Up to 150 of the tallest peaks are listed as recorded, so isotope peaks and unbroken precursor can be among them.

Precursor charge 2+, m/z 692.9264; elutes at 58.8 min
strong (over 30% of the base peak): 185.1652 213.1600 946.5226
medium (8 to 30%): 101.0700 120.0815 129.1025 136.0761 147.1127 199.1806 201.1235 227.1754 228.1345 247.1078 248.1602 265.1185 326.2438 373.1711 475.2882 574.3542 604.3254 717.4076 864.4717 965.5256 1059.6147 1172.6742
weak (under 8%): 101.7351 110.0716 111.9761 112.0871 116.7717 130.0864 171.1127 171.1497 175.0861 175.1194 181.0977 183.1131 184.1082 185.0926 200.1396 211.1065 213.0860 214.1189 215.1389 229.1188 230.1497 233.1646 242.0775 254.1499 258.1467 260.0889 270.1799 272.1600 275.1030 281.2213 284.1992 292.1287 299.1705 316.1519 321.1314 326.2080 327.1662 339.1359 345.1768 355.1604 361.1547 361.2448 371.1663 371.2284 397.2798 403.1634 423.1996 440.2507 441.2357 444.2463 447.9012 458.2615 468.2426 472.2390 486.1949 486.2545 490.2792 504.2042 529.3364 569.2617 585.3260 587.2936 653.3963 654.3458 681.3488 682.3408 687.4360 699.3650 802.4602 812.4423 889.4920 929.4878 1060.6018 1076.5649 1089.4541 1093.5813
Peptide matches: {"VILIGSDLVNITK": "99%"}
PTMs: none; Molecular formula: C63H113N15O19; Matched intensity: 66%; Bonds covered: 11 of 12; Source protein: Aminoglycoside phosphotransferase domain-containing protein (TPE_1761, S5ZVD0); Precursor neutral mass: 1383.838 Da; Order not fixed by the main ion series: V1-I2
Peak identities:
- 129.1025: y1-H2O
- 130.0864: y1-NH3
- 147.1127: y1
- 171.1127: int. IG
- 185.1652: a2
- 199.1806: int. IL-CO
- 200.1396: int. NI-CO
- 201.1235: int. DL-CO
- 213.1600: b2
- 214.1189: int. VN
- 215.1389: int. IT
- 227.1754: int. IL
- 228.1345: int. NI
- 229.1188: int. DL
- 230.1497: y2-H2O
- 242.0775: int. GSD-H2O
- 248.1602: y2
- 258.1467: int. IGS
- 260.0889: int. GSD
- 284.1992: int. LIG
- 316.1519: int. SDL
- 326.2438: b3
- 361.2448: y3
- 371.2284: int. LIGS
- 373.1711: int. IGSD
- 397.2798: int. ILIG
- 458.2615: y4-NH3
- 475.2882: y4
- 574.3542: y5
- 687.4360: y6
- 802.4602: y7
- 889.4920: y8
- 929.4878: y9-NH3
- 946.5226: y9
- 1059.6147: y10
- 1172.6742: y11

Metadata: Conditions of this sample: organism: Treponema pedis; material: cell pellet. The sample was digested using trypsin. Spectra from Q Exactive.